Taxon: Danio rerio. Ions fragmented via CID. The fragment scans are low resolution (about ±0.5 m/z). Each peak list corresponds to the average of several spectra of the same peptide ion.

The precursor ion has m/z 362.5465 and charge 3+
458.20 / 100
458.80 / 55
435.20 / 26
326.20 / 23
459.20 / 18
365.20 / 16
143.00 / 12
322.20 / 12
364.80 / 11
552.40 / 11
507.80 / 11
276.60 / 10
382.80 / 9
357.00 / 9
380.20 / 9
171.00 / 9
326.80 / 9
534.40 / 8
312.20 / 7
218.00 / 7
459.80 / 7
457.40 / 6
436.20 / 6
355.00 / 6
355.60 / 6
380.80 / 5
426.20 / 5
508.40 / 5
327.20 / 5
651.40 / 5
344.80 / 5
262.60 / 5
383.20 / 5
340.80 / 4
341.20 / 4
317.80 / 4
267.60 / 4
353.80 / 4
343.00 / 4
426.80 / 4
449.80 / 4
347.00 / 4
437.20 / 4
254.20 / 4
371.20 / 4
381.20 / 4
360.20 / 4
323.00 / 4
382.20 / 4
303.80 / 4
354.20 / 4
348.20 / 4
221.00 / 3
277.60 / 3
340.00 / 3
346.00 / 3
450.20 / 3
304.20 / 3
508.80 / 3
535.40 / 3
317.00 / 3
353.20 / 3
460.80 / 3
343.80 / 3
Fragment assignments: y2 = 322.20, y3 = 435.20, y4 = 534.40, y6(2+) = 380.20, y7(2+) = 458.20, y8(2+) = 507.80, b2 = 171.00, b5 = 552.40, b5(2+) = 276.60, b6 = 651.40, b6(2+) = 326.20, b7(2+) = 382.80, a2 = 143.00, y3 iso1 = 436.20, y4 iso1 = 535.40
Top candidate: AVRPQVLM[Oxidation]R (confident, 99%)
Molecular formula: C46H84N16O12S
Monoisotopic mass: 1084.6175 Da
Share of listed intensity explained: 46%
Order not fixed by the main ion series: P4-Q5, M8-R9